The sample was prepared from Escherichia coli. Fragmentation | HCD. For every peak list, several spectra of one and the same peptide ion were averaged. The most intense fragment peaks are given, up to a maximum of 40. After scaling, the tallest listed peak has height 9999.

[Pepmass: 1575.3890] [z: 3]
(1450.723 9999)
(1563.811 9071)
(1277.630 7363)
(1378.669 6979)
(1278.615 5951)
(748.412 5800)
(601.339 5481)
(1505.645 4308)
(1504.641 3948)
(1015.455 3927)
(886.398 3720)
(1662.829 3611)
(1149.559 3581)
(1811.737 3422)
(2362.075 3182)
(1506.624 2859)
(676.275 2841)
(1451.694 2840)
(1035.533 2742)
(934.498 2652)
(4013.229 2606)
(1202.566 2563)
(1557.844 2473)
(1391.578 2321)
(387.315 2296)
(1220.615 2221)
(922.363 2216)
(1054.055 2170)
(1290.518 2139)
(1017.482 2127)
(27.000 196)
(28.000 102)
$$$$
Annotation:
601.339,y6
748.412,y7 +F
934.498,y8 +W
1035.533,y9 +T
1278.615,y12 +GAN[Deamidated]
1450.723,y14 +AT
1563.811,y15 +I
1662.829,y16 +V
676.275,b6
886.398,b8 +PL
1015.455,b9 +E
1290.518,b11 +C[Carbamidomethyl]D
1391.578,b12 +T
1504.641,b13 +L
1811.737,b15 +C[Carbamidomethyl]F
1505.645,b13 13C
1506.624,b13 13C2
Suggested sequence: Q[Gln->pyro-Glu]PEHSNPLEC[Carbamidomethyl]DTLC[Carbamidomethyl]FMGTTVVSGTAQAM[Oxidation]VIATGAN[Deamidated]TWFGQLAGR
Probability: 55%
Runners-up: Q[Gln->pyro-Glu]PEHSNPLEC[Carbamidomethyl]DTLC[Carbamidomethyl]FM[Oxidation]GTTVVSGTAQAMVIATGAN[Deamidated]TWFGQLAGR (confidence 35%)
These differ only in where the modification sits.
Protein's organism: Escherichia coli